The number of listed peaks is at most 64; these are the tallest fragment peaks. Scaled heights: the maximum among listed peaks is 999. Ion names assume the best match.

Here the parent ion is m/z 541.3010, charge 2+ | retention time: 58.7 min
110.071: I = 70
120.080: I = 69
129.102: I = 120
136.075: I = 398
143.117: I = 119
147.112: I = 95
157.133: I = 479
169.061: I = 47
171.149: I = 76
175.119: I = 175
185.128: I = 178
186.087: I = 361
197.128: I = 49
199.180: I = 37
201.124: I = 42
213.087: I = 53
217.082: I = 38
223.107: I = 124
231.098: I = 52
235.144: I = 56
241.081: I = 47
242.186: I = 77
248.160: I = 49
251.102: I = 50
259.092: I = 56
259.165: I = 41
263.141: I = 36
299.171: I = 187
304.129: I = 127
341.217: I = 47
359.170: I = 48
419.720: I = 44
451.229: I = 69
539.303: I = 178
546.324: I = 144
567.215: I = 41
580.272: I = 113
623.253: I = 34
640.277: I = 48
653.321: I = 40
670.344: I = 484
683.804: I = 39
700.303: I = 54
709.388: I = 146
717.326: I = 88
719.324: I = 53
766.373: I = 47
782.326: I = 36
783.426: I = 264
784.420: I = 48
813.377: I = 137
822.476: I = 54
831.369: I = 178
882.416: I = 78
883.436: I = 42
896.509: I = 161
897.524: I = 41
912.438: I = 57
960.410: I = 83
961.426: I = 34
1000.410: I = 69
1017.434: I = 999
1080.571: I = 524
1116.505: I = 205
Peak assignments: [(110.071, "imm. H"), (169.061, "b2-NH3"), (175.119, "y1"), (186.087, "b2"), (299.171, "b3"), (539.303, "y5"), (653.321, "y6-NH3"), (670.344, "y6"), (783.426, "y7"), (896.509, "y8")]
Candidate: GQLIMGIGHR, probability 99%
Mods: none | Molecular formula: C46H80N16O12S | Calculated monoisotopic mass: 1080.5862 Da | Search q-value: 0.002 | From protein: ATP citrate synthase (g.24361, A0A1B6FS52) | Location: 329-338 | Residues whose order the peaks leave open: G1-Q2, G6-H9

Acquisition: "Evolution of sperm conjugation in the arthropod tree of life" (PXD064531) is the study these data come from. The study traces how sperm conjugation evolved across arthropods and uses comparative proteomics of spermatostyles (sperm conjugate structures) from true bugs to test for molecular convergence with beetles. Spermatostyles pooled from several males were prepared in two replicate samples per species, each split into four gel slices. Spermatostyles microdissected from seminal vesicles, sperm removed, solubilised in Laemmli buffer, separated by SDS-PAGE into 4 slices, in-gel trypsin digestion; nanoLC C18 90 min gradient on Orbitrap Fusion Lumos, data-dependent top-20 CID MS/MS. Conditions of this sample: organism: Lepyronia quadrangularis; material: spermatostyles (pooled from several males); extract: SDS-PAGE gel slice, in-gel tryptic digest; fraction: gel slice 2. The sample was digested using trypsin. Instrument = Orbitrap Fusion Lumos.